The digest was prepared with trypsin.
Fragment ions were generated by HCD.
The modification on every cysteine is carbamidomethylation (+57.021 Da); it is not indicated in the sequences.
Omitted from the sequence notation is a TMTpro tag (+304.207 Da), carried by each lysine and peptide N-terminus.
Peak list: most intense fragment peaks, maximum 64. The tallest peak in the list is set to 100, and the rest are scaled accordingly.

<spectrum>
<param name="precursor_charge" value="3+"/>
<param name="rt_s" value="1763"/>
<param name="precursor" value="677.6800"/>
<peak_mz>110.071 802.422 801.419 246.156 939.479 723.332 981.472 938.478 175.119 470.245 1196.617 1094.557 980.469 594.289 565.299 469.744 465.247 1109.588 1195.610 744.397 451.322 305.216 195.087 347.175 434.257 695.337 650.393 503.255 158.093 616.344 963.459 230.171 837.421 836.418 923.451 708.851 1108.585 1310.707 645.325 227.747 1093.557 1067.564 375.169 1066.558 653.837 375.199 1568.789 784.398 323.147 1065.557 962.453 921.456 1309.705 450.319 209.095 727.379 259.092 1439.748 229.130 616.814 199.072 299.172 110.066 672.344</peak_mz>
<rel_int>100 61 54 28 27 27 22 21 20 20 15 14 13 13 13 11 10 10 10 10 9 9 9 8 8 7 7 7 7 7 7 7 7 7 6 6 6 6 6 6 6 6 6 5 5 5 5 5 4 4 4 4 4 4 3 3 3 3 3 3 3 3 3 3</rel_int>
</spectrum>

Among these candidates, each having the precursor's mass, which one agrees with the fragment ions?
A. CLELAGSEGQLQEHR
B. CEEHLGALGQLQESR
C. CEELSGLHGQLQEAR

It's C: CEELSGLHGQLQEAR. Matched ions (b and y): 2 for A, 4 for B and 18 for C.

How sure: very high
Explained peaks:
110.071: immonium H
158.093: y1-17
175.119: y1
195.087: internal HG
229.130: y2-17
246.156: y2
259.092: internal EE
299.172: internal GQL
305.216: cleaved tag
323.147: internal HGQ
375.199: y3
465.247: b1
469.744: y8^2+
503.255: y4
594.289: b2
616.344: y5
695.337: a3
723.332: b3
727.379: y6-17
744.397: y6
784.398: y7-17
801.419: y7
836.418: b4
837.421: b4 isotope
921.456: y8-17
923.451: b5
938.478: y8
962.453: b6-18
980.469: b6
1065.557: a7
1066.558: a7 isotope
1067.564: a7 2nd isotope
1093.557: b7
1108.585: y10
1195.610: y11